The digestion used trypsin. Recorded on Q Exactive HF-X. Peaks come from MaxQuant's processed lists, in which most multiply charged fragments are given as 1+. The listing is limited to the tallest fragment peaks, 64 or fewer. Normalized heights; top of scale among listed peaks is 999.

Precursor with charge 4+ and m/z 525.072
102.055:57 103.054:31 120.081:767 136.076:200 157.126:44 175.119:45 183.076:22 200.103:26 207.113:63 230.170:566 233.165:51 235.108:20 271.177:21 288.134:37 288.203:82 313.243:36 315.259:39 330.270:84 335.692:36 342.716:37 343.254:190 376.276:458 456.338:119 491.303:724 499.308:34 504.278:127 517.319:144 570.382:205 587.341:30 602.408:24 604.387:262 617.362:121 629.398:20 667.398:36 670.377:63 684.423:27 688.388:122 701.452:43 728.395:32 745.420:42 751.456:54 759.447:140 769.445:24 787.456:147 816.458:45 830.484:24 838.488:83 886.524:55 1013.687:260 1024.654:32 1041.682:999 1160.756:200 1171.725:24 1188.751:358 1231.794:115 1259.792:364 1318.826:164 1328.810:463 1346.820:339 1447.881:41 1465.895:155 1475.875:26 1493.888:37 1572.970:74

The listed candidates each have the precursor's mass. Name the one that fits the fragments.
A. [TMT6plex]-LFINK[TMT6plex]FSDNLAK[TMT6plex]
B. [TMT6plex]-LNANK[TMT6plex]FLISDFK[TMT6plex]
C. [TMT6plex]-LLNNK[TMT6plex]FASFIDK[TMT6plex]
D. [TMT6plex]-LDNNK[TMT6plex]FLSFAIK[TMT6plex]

Final answer: C, [TMT6plex]-LLNNK[TMT6plex]FASFIDK[TMT6plex].

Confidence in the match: secure
Labelled peaks:
120.081: imm(F)
207.113: internal SF-28
230.170: whole tag
235.108: internal SF
315.259: a1
343.254: b1
376.276: y1
456.338: b2
491.303: y2
570.382: b3
604.387: y3
667.398: b4-17
684.423: b4
751.456: y4
838.488: y5
1013.687: a5
1024.654: b5-17
1041.682: b5
1160.756: a6
1171.725: b6-17
1188.751: b6
1231.794: a7
1259.792: b7
1318.826: a8
1328.810: b8-18
1346.820: b8
1465.895: a9
1475.875: b9-18
1493.888: b9